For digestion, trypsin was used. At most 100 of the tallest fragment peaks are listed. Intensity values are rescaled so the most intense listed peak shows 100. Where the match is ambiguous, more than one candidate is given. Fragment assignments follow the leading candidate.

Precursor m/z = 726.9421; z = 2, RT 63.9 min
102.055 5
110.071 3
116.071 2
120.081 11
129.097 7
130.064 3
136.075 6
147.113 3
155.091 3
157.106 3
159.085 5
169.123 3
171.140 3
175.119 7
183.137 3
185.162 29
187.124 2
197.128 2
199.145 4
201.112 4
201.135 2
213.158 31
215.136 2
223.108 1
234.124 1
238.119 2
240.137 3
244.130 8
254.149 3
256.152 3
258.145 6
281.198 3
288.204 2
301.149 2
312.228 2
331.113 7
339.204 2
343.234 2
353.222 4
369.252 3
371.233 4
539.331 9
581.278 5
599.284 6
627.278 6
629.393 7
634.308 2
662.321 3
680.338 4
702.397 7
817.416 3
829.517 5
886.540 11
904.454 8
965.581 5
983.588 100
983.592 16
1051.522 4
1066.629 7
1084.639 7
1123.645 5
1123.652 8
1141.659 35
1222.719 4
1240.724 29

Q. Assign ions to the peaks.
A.
983.588 y9+
1141.659 y11+
213.158 b2+
1240.724 y12+
185.162 a2+
886.540 y8+
1066.629 y10-H2O+
1084.639 y10+
175.119 y1+
629.393 y5+
258.145 int(VGT)
829.517 y7+
965.581 y9-H2O+
1123.645 y11-H2O+
1222.719 y12-H2O+
199.145 int(VV)
369.252 b4+
312.228 b3+
288.204 y2+

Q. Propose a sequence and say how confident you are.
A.
1) IVVGTPGTVLDLIR, very high, 99%

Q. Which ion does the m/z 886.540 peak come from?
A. Ion y8+ is the peak at m/z 886.540: the last 8 residues (GTVLDLIR), charge 1+.